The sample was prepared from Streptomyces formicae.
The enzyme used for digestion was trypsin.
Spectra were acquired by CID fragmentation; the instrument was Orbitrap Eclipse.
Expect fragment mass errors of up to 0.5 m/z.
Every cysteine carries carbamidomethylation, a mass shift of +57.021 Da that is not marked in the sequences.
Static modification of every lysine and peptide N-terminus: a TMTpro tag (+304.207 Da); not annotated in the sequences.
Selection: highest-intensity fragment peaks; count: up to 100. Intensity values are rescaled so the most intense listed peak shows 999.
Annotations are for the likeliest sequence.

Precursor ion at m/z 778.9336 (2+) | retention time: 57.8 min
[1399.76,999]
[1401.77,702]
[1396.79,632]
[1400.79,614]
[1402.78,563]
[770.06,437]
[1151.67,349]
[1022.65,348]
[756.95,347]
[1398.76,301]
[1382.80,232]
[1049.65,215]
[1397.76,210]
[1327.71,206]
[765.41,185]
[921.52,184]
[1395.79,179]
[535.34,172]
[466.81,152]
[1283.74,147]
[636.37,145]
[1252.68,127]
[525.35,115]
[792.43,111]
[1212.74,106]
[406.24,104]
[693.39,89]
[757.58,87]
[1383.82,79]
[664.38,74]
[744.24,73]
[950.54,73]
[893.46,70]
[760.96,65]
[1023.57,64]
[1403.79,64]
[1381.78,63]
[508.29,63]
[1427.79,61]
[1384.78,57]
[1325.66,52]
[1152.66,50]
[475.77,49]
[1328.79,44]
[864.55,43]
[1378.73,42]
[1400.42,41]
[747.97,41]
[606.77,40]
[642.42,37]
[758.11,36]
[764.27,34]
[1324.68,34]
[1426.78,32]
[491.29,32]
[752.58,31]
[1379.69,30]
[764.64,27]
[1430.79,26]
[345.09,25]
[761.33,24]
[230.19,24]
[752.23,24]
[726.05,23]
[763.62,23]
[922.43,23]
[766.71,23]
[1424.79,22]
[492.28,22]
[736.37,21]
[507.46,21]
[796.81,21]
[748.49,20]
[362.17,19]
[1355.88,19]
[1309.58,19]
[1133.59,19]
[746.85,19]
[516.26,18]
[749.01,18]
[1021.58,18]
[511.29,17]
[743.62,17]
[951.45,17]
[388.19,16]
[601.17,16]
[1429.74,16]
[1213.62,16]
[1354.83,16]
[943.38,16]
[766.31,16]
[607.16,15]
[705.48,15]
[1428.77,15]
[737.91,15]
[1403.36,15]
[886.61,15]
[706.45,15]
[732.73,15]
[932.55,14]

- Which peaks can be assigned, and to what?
  770.06,precursor-H2O++
1151.67,y11+
1022.65,y10+
1382.80,b11+
1049.65,b8+
765.41,y7+
921.52,y9+
535.34,b2+
1283.74,b10+
636.37,b3+
792.43,b5+
1212.74,b9+
406.24,b1+
693.39,b4+
1383.82,b11+ 13C
664.38,y6+
950.54,b7+
893.46,b6+
1023.57,y10+ 13C
508.29,y4+
1152.66,y11+ 13C
864.55,y8+
491.29,y4-NH3+
764.64,a5+
922.43,y9+ 13C
507.46,a2+
748.49,y7-NH3+
951.45,b7+ 13C
1213.62,b9+ 13C
766.31,y7+ 13C
932.55,b7-H2O+

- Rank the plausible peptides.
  {"TETGVTGVYAVR": 0.99}

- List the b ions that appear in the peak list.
  b1, b2, b3, b4, b5, b6, b7, b8, b9, b10 and b11.

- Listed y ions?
  y4, y6, y7, y8, y9, y10 and y11.

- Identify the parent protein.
  Putative membrane protein (KY5_5703, A0A291QGA1), residues 96 to 107.